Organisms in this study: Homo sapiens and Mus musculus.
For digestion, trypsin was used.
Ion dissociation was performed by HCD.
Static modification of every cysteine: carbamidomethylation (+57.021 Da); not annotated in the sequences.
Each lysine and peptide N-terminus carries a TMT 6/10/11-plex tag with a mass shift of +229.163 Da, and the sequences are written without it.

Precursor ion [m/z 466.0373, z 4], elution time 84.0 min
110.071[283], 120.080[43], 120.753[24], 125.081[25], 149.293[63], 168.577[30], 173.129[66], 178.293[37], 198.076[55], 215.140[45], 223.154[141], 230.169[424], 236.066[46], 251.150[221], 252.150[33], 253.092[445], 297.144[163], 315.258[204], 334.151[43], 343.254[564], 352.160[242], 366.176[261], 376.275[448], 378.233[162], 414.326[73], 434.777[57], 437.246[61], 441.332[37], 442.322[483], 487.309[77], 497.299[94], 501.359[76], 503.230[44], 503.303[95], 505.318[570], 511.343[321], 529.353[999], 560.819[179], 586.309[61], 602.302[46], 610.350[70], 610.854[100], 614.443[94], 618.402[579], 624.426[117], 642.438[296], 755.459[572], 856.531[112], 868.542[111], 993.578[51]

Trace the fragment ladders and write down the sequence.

For precursor m/z 466.0373 and charge 4+: neutral mass 1860.120 Da.

In the y series, reading runs from the C-terminus and begins at water plus a proton (19.018):
y1 376.275: +357.257 = K(+229.16)
y2 505.318: +129.043 = E
y3 618.402: +113.084 = L/I
y4 755.459: +137.057 = H
y5 868.542: +113.083 = L/I
Step from the last y ion to MH+: 992.59 = an unread stretch

b series | from N-terminus | start H+ (1.007):
b1 343.254: +342.247 = L/I with the terminal +229.16
b2 442.322: +99.068 = V
b3 529.353: +87.031 = S
b4 642.438: +113.085 = L/I
b6 856.531: +214.093 = a gap that may be D + V (this step gives no order)

Given the precursor mass, the b ion at 856.531 and the y ion at 868.542 break bonds that are 137.06 apart: H

So far the sequence reads LVSL<214.093>HLHLEK, with masses in place of the unread parts. L = Leu or Ile.

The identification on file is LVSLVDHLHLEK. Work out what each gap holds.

214.093: VD, 214.095 by calculation
The whole peptide comes to 1860.124 Da, against 1860.120 measured.

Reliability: confident, 99%
Identified fragments: y1 376.275, y2 505.318, y3 618.402, y4 755.459, y4²⁺ 378.233, y5 868.542, y5²⁺ 434.777, y6²⁺ 503.303, y7²⁺ 560.819, y8²⁺ 610.350, b1 343.254, b2 442.322, b3 529.353, b4 642.438, b6 856.531, b7²⁺ 497.299, y2-H2O 487.309, b3-H2O 511.343, b4-H2O 624.426, a1 315.258, a2 414.326, a3 501.359, a4 614.443, internal-HL-CO 223.154, internal-HL 251.150, internal-DH 253.092, internal-VDH 352.160, internal-DHL 366.176, imm(H) 110.071, cleaved tag 230.169, y8²⁺ M+1 610.854